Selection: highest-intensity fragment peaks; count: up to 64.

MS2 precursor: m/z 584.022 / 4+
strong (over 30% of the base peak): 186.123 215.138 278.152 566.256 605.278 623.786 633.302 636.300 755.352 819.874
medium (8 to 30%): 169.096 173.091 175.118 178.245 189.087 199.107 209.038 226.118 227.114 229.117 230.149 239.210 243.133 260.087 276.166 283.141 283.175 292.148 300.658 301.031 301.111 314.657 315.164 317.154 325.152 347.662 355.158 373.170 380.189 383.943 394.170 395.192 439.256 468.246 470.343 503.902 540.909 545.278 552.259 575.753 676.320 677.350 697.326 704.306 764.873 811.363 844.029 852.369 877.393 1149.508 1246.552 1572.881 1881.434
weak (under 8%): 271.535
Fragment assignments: y2 +MK = 278.152, y6 = 636.300, y8 +SE = 852.369, y11 +PAE = 1149.508, y12 +P = 1246.552, y12^2 = 623.786, y15^2 +PGK = 764.873, b2 +TK = 230.149, b4 +EW = 545.278, b5 +M = 676.320, y11-H2O^2 = 566.256, b6-H2O^2 = 394.170, internal PGK = 283.175, internal PPAE = 395.192
Likeliest peptide: TKEWMEPGKPPAESEGTAEMK
Chance of being right: 0.90
PTMs: none
Molecular formula: C100H157N25O35S2
Calculated monoisotopic mass: 2332.0715 Da
Explained intensity: 26%
Backbone bonds with an ion: 9 of 20
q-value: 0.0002
Protein: DUF1579 domain-containing protein (NITMOv2_0449, A0A0K2G7H0)
Location: 64-84
Taxon: Nitrospira moscoviensis
Measured neutral mass: 2332.059 Da
Order not shown by the fragments: T1-K2, E3-W4, P7-K9, P11-E13, S14-E15, G16-E19, M20-K21

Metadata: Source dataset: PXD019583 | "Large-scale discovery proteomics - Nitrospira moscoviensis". The sample was taken from Nitrospira moscoviensis. Experimental condition: run type: fraction series; strain: M-1; genome: NZ_CP011801.1; material: cells; medium: NOB mineral salts medium with nitrite; setting: membrane bioreactor, steady state; extract: soluble protein fraction, high pH reversed-phase fractionated; fraction: high pH fraction 2. The peptides come from proteins digested with trypsin. These spectra were measured on Q Exactive.